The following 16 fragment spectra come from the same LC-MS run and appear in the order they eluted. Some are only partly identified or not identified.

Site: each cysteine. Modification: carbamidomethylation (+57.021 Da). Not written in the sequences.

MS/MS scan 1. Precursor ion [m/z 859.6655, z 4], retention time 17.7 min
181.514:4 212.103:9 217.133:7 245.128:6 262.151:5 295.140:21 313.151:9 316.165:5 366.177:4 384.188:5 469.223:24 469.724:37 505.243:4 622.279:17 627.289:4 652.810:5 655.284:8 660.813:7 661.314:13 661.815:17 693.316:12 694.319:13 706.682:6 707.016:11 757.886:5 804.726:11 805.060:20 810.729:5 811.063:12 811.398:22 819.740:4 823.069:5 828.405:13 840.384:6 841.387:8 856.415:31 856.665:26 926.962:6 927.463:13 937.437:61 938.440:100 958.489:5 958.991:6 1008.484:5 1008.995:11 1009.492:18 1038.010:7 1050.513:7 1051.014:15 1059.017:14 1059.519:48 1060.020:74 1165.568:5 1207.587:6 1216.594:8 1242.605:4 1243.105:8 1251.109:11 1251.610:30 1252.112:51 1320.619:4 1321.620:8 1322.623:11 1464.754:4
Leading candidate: SDFPAHPIEPRPPAPGGQYTPNTAPFAGSSESR
Estimated probability: 90%
Mods: none
Precursor error: +1.4 ppm
Bond coverage: 8 of 32
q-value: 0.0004
Species: Chlamydomonas reinhardtii
Residues the ladder does not order: S1-H6, P7-T20, P21-T23, G28-E31, S32-R33
Peak assignments:
mz,ion
262.151,y2
469.223,y9++
622.279,y6
627.289,a6
655.284,b6
660.813,y13++
693.316,y7
840.384,y8
937.437,y9
1008.484,y10
1320.619,y13

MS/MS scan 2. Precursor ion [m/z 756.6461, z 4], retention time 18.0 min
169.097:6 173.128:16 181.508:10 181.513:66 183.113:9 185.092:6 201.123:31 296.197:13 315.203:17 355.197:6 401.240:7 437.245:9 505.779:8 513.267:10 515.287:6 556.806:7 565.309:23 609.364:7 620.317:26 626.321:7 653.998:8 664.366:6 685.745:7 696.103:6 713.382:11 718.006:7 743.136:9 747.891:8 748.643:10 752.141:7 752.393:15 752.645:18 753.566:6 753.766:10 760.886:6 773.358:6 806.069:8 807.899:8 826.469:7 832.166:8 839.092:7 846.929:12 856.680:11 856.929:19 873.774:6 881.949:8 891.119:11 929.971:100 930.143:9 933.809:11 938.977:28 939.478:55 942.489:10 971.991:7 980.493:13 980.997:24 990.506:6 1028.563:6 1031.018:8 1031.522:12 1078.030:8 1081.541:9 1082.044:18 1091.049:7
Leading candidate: VTLSATGTITTTPATVDDCNKIVTFTPAK
Estimated probability: 60%
Peak assignments:
mz,ion
169.097,int(PA)
173.128,a2
183.113,b2-H2O
201.123,b2
296.197,b3-H2O
315.203,y3
401.240,b4
626.321,y17+++
664.366,y6
713.382,b8-H2O
752.141,precursor-H2O++++
752.393,precursor-NH3++++
752.645,precursor-NH3++++ iso1
826.469,b9-H2O
929.971,y17-H2O++
938.977,y17++
939.478,y17++ iso1
980.493,y18-H2O++
980.997,y18-H2O++ iso1
1028.563,b11-H2O
1031.018,y19-H2O++
1031.522,y19-H2O++ iso1
1081.541,y20-H2O++
1082.044,y20-NH3++

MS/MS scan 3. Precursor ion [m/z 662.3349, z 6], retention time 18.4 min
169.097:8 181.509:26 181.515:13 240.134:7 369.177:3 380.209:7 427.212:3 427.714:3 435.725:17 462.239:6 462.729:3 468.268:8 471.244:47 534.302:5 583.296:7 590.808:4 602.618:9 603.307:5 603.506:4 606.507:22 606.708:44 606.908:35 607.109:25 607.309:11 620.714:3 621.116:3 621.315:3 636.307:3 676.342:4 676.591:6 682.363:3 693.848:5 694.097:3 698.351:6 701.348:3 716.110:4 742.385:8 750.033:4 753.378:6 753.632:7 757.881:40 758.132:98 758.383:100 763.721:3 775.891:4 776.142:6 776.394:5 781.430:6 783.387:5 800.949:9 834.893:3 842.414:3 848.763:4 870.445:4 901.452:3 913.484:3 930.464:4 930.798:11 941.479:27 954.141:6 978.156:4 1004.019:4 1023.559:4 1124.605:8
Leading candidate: VSRPSSQQAPAASGTGSISGHGCAPLFHVTLEVVDGHVR
Estimated probability: 90%
Mods: only the fixed ones
Precursor error: -1.4 ppm
Bond coverage: 13 of 38
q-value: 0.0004
Species: Chlamydomonas reinhardtii
Residues the ladder does not order: V1-Q7, P10-A11, G14-T15, G16-V29, L31-E32, G36-R39
Peak assignments:
mz,ion
169.097,b2-H2O
240.134,int(APA)
427.212,b8-NH3++
427.714,b8-NH3++ iso1
435.725,b8++
462.239,b9-H2O++
462.729,b9-NH3++
468.268,y4
471.244,b9++
583.296,y5
590.808,b12++
682.363,y6
742.385,b7
781.430,y7
848.763,y24+++
870.445,b8
901.452,y26+++
913.484,a9
930.464,y27+++
930.798,y27+++ iso1
941.479,b9
954.141,y28+++
1023.559,y9
1124.605,y10

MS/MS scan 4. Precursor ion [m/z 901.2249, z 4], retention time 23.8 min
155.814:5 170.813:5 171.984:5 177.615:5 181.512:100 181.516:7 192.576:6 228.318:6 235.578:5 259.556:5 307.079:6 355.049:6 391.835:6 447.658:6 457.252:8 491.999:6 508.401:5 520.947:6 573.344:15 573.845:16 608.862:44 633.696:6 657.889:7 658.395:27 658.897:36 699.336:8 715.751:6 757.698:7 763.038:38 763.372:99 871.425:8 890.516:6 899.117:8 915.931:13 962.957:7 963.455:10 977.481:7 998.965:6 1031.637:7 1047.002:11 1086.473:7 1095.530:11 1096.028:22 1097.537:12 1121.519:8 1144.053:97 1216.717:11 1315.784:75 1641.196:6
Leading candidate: LAAAGLRPPALNAVPPPAPPSHGGASAWSYAQAPGAGR
Estimated probability: 60%
Peak assignments:
mz,ion
457.252,y5
573.344,b12++
573.845,b12++ iso1
608.862,b13++
658.395,b14++
658.897,b14++ iso1
763.038,y24+++
763.372,y24+++ iso1
962.957,y20++
963.455,y20++ iso1
977.481,y10
1031.637,b11
1047.002,y22++
1095.530,y23++
1096.028,y23++ iso1
1144.053,y24++
1216.717,b13
1315.784,b14

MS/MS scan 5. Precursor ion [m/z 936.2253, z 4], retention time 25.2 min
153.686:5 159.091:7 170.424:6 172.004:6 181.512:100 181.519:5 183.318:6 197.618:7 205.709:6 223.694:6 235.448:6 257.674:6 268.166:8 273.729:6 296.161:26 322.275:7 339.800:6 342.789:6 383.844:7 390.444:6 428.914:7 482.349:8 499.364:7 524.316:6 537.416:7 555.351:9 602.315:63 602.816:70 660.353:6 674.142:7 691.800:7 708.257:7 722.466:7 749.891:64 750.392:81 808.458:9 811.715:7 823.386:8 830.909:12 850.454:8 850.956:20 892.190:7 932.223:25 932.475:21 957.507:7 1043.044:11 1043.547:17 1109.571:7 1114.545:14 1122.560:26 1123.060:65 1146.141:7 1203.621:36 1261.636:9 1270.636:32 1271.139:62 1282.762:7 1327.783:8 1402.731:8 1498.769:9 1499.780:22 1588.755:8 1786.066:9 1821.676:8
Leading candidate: EVVKVPGLPEEHSIGQPTWCPPTPPATATATSTSAK
Estimated probability: 60%
Peak assignments:
mz,ion
159.091,Imm-W
268.166,int(PGL)
296.161,int(PPT)
555.351,b5
602.315,y13++
602.816,y13++ iso1
749.891,y16++
750.392,y16++ iso1
850.454,b16++
1114.545,y22++
1122.560,b20++
1123.060,b20++ iso1
1203.621,y13
1498.769,y16

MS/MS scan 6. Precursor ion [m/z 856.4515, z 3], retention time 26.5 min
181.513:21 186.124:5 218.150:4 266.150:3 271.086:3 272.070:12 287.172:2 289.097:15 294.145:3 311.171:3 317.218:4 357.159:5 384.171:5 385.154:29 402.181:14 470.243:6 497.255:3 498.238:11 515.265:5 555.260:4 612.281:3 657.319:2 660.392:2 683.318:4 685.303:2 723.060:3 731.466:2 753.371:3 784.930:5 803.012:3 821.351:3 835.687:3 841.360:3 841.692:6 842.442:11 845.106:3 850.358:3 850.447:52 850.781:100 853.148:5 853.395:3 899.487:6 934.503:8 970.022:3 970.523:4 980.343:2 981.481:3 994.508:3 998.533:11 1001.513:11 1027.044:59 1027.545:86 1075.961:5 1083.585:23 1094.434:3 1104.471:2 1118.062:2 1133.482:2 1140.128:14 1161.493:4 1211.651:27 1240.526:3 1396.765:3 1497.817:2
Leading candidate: QCLIGGAAIDATGKPLPDETLEVAK
Estimated probability: 99%
Mods: only the fixed ones
Precursor error: +0.6 ppm
Bond coverage: 15 of 24
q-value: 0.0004
Species: Chlamydomonas reinhardtii
Residues the ladder does not order: Q1-C2, A8-I9, G13-K14, P15-L16, P17-E19, T20-E22, A24-K25
Peak assignments:
mz,ion
186.124,int(GK)
218.150,y2
271.086,b2-H2O
272.070,b2-NH3
287.172,int(TGK)
289.097,b2
317.218,y3
384.171,b3-H2O
385.154,b3-NH3
402.181,b3
497.255,b4-H2O
498.238,b4-NH3
515.265,b4
555.260,b5-NH3
612.281,b6-NH3
660.392,y6
683.318,b7-NH3
685.303,int(PDETLE)
753.371,b8-H2O
784.930,y15++
842.442,y16++
850.447,precursor-H2O+++
850.781,precursor-NH3+++
934.503,y18++
970.022,y19++
970.523,y19++ iso1
981.481,b10-H2O
998.533,y20++
1001.513,y9
1027.044,y21++
1027.545,y21++ iso1
1083.585,y22++
1140.128,y23++
1211.651,y11
1396.765,y13
1497.817,y14

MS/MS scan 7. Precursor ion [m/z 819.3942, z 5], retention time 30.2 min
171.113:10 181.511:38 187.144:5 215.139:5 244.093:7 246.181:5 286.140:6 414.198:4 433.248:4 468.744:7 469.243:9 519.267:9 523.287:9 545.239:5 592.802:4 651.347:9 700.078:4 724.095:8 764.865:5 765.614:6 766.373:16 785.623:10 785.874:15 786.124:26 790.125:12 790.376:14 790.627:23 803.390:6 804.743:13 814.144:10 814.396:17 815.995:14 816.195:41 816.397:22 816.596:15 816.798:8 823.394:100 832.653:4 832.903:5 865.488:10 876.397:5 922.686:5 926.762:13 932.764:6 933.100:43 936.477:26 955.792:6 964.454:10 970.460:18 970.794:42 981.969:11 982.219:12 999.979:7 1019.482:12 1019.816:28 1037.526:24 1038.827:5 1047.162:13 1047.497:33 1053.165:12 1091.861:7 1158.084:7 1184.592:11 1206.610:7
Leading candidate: VADQMWSGSGDKLIAAHDCRPGSSPATLFTLGDQGGYVK
Estimated probability: 90%
Mods: only the fixed ones
Precursor error: -3.0 ppm
Bond coverage: 13 of 38
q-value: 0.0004
Species: Chlamydomonas reinhardtii
Residues the ladder does not order: V1-A2, W6-T27, G35-Y37, V38-K39
Peak assignments:
mz,ion
171.113,b2
246.181,y2
286.140,b3
414.198,b4
468.744,y9++
519.267,y10++
523.287,y5
545.239,b5
592.802,y11++
651.347,y6
766.373,y7
815.995,precursor-NH3^5
816.195,precursor-NH3^5 iso1
816.397,precursor-NH3^5 iso2
816.596,precursor-NH3^5 iso3
823.394,y8
932.764,b27+++
936.477,y9
970.460,b28+++
970.794,b28+++ iso1
1019.482,b29+++
1019.816,b29+++ iso1
1037.526,y10
1053.165,b30+++
1184.592,y11

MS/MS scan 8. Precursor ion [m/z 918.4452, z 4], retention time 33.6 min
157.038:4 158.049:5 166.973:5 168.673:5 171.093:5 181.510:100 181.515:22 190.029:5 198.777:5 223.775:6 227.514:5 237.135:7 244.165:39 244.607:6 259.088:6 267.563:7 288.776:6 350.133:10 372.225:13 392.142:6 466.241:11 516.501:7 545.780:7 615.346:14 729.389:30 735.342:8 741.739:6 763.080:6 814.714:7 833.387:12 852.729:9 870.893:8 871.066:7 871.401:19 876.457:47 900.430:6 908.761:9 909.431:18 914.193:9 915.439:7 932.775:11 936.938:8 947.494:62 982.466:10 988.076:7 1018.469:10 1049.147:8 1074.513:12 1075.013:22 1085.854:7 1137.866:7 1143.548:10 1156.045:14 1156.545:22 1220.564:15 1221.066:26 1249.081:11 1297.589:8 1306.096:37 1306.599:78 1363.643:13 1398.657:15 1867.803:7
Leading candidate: VHTQPGDELICADNAHIYLYEGGGIAFNSGVQPK
Estimated probability: 90%
Mods: only the fixed ones
Precursor error: -0.1 ppm
Bond coverage: 15 of 33
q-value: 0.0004
Species: Chlamydomonas reinhardtii
Residues the ladder does not order: V1-H2, T3-Q4, P5-D7, E8-I10, C11-L19, S29-V31, P33-K34
Peak assignments:
mz,ion
237.135,b2
244.165,y2
350.133,int(YEG)
372.225,y3
466.241,b4
545.780,b10++
615.346,y6
729.389,y7
735.342,b7
870.893,b16-H2O++
871.066,b24+++
871.401,b24+++ iso1
876.457,y8
908.761,b25+++
914.193,precursor-NH3++++
947.494,y9
1074.513,b19++
1075.013,b19++ iso1
1156.045,b20++
1156.545,b20++ iso1
1220.564,b21++
1221.066,b21++ iso1
1249.081,b22++
1297.589,b24-NH3++
1306.096,b24++
1306.599,b24++ iso1

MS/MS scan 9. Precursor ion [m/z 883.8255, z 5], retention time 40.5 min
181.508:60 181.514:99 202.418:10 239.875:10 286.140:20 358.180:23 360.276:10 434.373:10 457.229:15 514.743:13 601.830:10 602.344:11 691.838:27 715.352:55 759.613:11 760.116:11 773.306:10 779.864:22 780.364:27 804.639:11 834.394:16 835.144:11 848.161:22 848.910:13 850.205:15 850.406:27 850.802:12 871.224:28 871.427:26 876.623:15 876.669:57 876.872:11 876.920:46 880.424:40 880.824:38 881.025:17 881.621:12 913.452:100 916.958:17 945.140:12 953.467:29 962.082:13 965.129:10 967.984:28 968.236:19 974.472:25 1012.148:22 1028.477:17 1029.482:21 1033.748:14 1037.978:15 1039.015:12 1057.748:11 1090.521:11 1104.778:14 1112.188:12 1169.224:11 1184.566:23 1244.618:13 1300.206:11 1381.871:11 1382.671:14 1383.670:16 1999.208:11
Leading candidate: GLDM[+15.9949]DGFLEDIKHAPAGSVFLLHACAHNPTGVDPTPEQWR
Estimated probability: 60%
Peak assignments:
mz,ion
286.140,b3
358.180,y5++
457.229,y7++
514.743,y8++
691.838,y12++
715.352,y5
779.864,b14++
780.364,b14++ iso1
880.424,precursor-NH3^5
913.452,y7
1028.477,y8
1029.482,y8 iso1
1184.566,y10
1382.671,y12
1383.670,y12 iso1

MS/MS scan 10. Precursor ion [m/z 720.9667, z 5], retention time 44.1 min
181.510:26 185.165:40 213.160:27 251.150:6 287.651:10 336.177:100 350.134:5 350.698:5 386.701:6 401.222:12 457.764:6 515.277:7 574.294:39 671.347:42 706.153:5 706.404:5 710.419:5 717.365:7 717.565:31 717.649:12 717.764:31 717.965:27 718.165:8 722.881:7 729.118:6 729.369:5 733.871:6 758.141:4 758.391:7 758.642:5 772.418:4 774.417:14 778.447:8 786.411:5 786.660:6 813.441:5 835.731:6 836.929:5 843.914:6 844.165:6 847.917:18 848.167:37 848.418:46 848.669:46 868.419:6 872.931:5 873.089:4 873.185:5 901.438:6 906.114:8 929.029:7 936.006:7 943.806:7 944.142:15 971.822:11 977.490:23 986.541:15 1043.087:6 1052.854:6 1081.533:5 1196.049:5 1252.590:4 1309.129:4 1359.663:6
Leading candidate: IVFSDIDGTIM[+15.9949]HEPKEFDRDAAVLLTPPSASGR
Estimated probability: 90%
Mods: oxidation on M11
Precursor error: +1.1 ppm
Bond coverage: 8 of 32
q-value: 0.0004
Species: Chlamydomonas reinhardtii
Residues the ladder does not order: I1-V2, F3-F17, D18-A22, P28-R33
Peak assignments:
mz,ion
185.165,a2
213.160,b2
287.651,y6++
336.177,y7++
350.134,int(FSD)
386.701,y8++
574.294,y6
671.347,y7
717.365,precursor-H2O^5
717.565,precursor-NH3^5
717.764,precursor-NH3^5 iso1
717.965,precursor-NH3^5 iso2
718.165,precursor-NH3^5 iso3
813.441,y16++
868.419,b23+++
906.114,b24+++
943.806,b25+++
944.142,b25+++ iso1
977.490,b26+++
1252.590,b22++

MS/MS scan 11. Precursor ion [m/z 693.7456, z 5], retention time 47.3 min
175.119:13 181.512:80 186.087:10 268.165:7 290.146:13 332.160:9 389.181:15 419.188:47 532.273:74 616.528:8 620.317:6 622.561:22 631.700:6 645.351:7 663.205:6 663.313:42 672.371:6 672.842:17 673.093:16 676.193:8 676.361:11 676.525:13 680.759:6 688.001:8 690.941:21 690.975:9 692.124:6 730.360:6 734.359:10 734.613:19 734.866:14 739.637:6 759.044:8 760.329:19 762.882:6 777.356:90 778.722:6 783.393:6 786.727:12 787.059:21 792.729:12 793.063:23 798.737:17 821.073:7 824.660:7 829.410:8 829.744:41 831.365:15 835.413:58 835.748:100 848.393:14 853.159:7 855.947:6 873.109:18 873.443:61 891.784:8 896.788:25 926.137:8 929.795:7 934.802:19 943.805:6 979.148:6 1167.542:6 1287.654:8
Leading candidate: ATLADHEQMLGGKDPLM[+15.9949]VHTLTQLANMLEDR
Estimated probability: 70%
Other possibilities: ATLADHEQM[+15.9949]LGGKDPLMVHTLTQLANMLEDR 20%
Species: Chlamydomonas reinhardtii
Peak assignments under the best match:
mz,ion
175.119,y1
186.087,int(AN)
268.165,b3-H2O
290.146,y2
332.160,y5++
389.181,y6++
419.188,y3
532.273,y4
663.313,y5
759.044,b21+++
760.329,y6-NH3
762.882,y13-NH3++
777.356,y6
792.729,b22+++
793.063,b22+++ iso1
831.365,y7-NH3
835.413,b23+++
835.748,b23+++ iso1
848.393,y7
873.109,b24+++
896.788,b25+++
934.802,b26+++
1167.542,b11

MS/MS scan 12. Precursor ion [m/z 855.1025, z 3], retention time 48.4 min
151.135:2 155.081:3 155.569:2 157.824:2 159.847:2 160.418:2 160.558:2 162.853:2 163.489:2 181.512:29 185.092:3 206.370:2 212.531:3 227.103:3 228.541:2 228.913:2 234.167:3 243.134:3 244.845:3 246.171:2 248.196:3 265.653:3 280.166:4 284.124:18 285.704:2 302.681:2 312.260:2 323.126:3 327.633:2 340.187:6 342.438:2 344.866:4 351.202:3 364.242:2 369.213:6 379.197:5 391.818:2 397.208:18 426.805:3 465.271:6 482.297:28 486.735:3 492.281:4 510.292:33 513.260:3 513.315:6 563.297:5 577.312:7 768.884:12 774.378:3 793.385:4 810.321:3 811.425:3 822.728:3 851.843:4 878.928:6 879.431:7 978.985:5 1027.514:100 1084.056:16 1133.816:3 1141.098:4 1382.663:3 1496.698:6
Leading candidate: GPELLPSIFLNDTTSGKTDGMTLR
Estimated probability: 90%
Mods: none
Precursor error: -5.6 ppm
Bond coverage: 10 of 23
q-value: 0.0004
Species: Chlamydomonas reinhardtii
Residues the ladder does not order: G1-P2, S7-I8, F9-L10, D12-K17, T18-D19, G20-R24
Peak assignments:
mz,ion
155.081,b2
185.092,int(PS)
227.103,int(PE)
243.134,int(EL)
284.124,b3
340.187,int(PEL)
369.213,a4
379.197,b4-H2O
397.208,b4
482.297,a5
492.281,b5-H2O
510.292,b5
577.312,y5
793.385,y7
878.928,y16++
879.431,y16++ iso1
978.985,y18++
1027.514,y19++
1084.056,y20++
1382.663,y13
1496.698,y14

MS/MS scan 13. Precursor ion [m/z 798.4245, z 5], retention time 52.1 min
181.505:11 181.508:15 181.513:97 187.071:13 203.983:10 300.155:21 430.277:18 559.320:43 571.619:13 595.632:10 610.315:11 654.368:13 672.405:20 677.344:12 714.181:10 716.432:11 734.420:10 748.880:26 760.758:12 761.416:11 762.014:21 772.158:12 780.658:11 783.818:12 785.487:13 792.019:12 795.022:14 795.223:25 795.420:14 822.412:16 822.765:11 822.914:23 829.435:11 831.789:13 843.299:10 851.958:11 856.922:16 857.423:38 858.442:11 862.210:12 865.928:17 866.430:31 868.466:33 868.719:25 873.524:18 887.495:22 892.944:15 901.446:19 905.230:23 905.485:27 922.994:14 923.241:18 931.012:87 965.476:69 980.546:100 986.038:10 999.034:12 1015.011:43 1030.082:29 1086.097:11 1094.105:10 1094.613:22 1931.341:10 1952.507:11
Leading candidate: GELAFSDHRPVSSLFSAQVVSYDRPKIESLLEAALR
Estimated probability: 90%
Mods: none
Precursor error: +0.2 ppm
Bond coverage: 14 of 35
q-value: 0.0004
Species: Chlamydomonas reinhardtii
Residues the ladder does not order: G1-E2, A4-L14, Y22-S29, A33-R36
Peak assignments:
mz,ion
187.071,b2
300.155,b3
430.277,y4
559.320,y5
672.405,y6
748.880,b14++
785.487,y7
795.022,precursor-NH3^5
795.223,precursor-NH3^5 iso1
795.420,precursor-NH3^5 iso2
822.412,b15++
822.914,b15++ iso1
856.922,b16-H2O++
857.423,b16-NH3++
865.928,b16++
866.430,b16++ iso1
887.495,y15++
901.446,b17++
931.012,y16++
965.476,b18++
980.546,y17++
1015.011,b19++
1030.082,y18++
1094.105,y19++
1094.613,y19++ iso1

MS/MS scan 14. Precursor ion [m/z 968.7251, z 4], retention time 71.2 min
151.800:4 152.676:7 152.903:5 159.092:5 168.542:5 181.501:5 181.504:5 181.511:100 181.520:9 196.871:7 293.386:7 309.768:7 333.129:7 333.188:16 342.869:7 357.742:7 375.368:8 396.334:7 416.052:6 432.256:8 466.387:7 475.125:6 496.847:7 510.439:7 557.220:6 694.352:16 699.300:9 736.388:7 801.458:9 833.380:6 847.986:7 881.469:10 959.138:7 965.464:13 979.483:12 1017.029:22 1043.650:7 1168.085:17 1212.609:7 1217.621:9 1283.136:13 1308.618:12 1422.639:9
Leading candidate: KIALSPEDRFFLLACDGVWDVMSNQDAVDFVSAR
Estimated probability: 60%
Peak assignments:
mz,ion
159.092,Imm-W
333.188,y3
432.256,y4
694.352,y6
801.458,b14++
881.469,b15++
979.483,y9
1017.029,b18++
1308.618,y12
1422.639,y13-NH3

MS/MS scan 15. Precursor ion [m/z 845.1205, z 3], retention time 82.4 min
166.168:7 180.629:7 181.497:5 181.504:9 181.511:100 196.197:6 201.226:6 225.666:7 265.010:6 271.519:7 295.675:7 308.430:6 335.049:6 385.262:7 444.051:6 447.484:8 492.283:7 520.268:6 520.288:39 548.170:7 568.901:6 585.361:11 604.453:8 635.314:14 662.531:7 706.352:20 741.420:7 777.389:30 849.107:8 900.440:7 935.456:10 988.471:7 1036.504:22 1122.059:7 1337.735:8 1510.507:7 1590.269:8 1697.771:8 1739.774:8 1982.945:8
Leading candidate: ASLSILLAALTADGSLTSAAADPTFR
Estimated probability: 90%
Mods: none
Precursor error: -1.5 ppm
Bond coverage: 7 of 25
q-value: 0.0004
Species: Chlamydomonas reinhardtii
Residues the ladder does not order: A1-L6, L7-L16, S18-A19, P23-R26
Peak assignments:
mz,ion
520.288,y4
585.361,b6
635.314,y5
706.352,y6
777.389,y7
935.456,y9
1036.504,y10

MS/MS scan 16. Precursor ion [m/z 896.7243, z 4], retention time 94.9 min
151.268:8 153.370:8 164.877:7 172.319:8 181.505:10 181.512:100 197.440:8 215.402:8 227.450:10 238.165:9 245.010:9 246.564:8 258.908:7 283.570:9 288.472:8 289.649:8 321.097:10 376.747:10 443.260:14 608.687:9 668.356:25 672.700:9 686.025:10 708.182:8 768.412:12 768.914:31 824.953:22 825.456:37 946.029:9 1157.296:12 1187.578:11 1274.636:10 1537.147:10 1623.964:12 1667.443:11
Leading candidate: GLPSALEEVAEGVEAELQLLSLPRPENPTTPAAGK
Estimated probability: 60%
Peak assignments:
mz,ion
443.260,y5
668.356,b7
768.412,y15++
824.953,y16++
825.456,y16++ iso1

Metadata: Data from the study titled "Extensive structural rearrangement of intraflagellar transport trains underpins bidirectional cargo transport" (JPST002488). Species of origin: Chlamydomonas reinhardtii. Sample details: strain: CC-4422 (dhc1b-3, mt+); genotype: dhc1b-3 temperature-sensitive dynein-2 heavy chain mutant; material: cilia; treatment: 34 °C for 10 hours, in situ DSSO cross-linking; medium: Tris-acetate-phosphate (TAP); extract: DSSO cross-linked peptides, size exclusion chromatography fraction; fraction: SEC A4. Protein digestion was performed with trypsin. Measurements were performed with Orbitrap Eclipse as the instrument.